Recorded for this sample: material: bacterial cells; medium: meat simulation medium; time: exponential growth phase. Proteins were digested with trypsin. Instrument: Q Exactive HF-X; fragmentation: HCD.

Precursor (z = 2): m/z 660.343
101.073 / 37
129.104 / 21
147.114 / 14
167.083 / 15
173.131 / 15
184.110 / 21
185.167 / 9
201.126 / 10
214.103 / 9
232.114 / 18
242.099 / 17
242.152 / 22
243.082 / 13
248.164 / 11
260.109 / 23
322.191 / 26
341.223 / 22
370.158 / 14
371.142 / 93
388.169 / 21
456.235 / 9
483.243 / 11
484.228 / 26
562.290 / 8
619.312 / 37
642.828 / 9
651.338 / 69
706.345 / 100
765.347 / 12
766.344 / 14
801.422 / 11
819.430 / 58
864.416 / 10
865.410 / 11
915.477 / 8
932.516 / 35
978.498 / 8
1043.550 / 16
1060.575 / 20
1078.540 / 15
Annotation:
147.114	y1 +K
248.164	y2 +T
562.290	y5 +GEQ
619.312	y6 +G
706.345	y7 +S
819.430	y8 +L
932.516	y9 +L
1060.575	y10 +Q
260.109	b2 +QM
388.169	b3 +Q
129.104	y1-H2O
801.422	y8-H2O
1043.550	y10-NH3
242.099	b2-H2O
243.082	b2-NH3
370.158	b3-H2O
371.142	b3-NH3
483.243	b4-H2O
484.228	b4-NH3
101.073	a1
232.114	a2
651.338	parent-H2O^2
173.131	int(LS-CO)
201.126	int(LS)
242.152	int(QL)
Ranked matches:
* QMQLLSGGEQTK (confidence 0.99)
Modified residues: none
Calculated monoisotopic mass: 1318.6551 Da
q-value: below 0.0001